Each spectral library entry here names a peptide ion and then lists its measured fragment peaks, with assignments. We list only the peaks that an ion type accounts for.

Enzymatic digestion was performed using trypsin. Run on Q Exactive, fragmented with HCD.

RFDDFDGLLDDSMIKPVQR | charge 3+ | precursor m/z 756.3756
175.118 24 y1+
201.122 18 LD-CO internal
229.117 8 LD internal
314.199 10 y5++
419.201 10 b3+
483.717 9 b8++
499.297 100 y4+
534.227 20 b4+
540.257 10 b9++
594.803 12 y10++
610.363 7 y5-NH3+
627.391 57 y5+
651.345 14 y11++
681.294 6 b5+
736.400 13 y13++
750.370 19 p-H2O+++
796.315 23 b6+
853.342 39 b7+
867.446 9 y15++
938.433 8 a8+
966.426 71 b8+
1079.510 24 b9+
1188.599 25 y10+
1301.691 6 y11+
1640.723 12 b14+
P(correct): 99%

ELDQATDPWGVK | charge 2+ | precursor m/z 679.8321
101.071 9 imm Q
102.055 6 a1+
129.102 10 y1-H2O+
130.086 9 y1-NH3+
147.112 19 y1+
215.138 63 a2+
225.122 24 b2-H2O+
243.132 14 b2+
244.092 37 DQ internal
303.201 22 y3+
315.128 5 DQA internal
340.149 26 b3-H2O+
357.175 19 LDQ internal
468.205 16 b4-H2O+
492.249 10 y9-H2O++
539.242 10 b5-H2O+
557.250 6 b5+
586.331 100 y5+
701.358 20 y6+
802.404 56 y7+
855.431 5 y8-H2O+
873.442 61 y8+
984.474 15 y9-NH3+
1001.501 12 y9+
1116.524 34 y10+
P(correct): 99%

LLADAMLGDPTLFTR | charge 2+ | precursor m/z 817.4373
120.080 8 imm F
175.118 14 y1+
185.128 5 LA internal
187.071 5 AD internal
199.180 35 a2+
227.174 33 b2+
258.107 13 ADA internal
276.166 6 y2+
298.211 7 b3+
300.154 11 LAD internal
316.170 7 AML internal
318.109 5 DAM internal
371.191 15 LADA internal
389.146 9 ADAM internal
413.236 13 b4+
423.233 9 y3+
431.191 7 DAML internal
456.280 8 a5+
484.278 10 b5+
615.314 19 b6+
728.397 4 b7+
734.416 100 y6+
849.442 16 y7+
906.463 89 y8+
1019.547 53 y9+
1150.586 33 y10+
1221.623 15 y11+
1336.649 16 y12+
1407.688 19 y13+
P(correct): 90%

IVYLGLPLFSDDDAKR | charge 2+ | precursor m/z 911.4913
136.075 13 imm Y
175.118 9 y1+
185.164 10 a2+
211.143 3 LP internal
213.159 18 b2+
249.159 4 YL-CO internal
263.138 3 VY internal
277.153 5 YL internal
284.195 5 LGL internal
334.175 11 YLG internal
374.249 5 y3+
376.221 23 b3+
433.244 9 VYLG internal
447.259 11 YLGL internal
489.274 4 y4+
518.332 11 a5+
546.326 25 b5+
582.285 17 y10++
604.304 5 y5+
631.418 6 a6+
638.827 3 y11++
659.411 7 b6+
667.339 4 y12++
723.880 4 y13++
805.412 7 y14++
806.361 11 y7+
953.427 8 y8+
1066.515 4 y9+
1145.555 3 y10-H2O+
1163.564 100 y10+
1276.648 7 y11+
1333.669 26 y12+
1446.753 5 y13+
1609.812 4 y14+
P(correct): 99%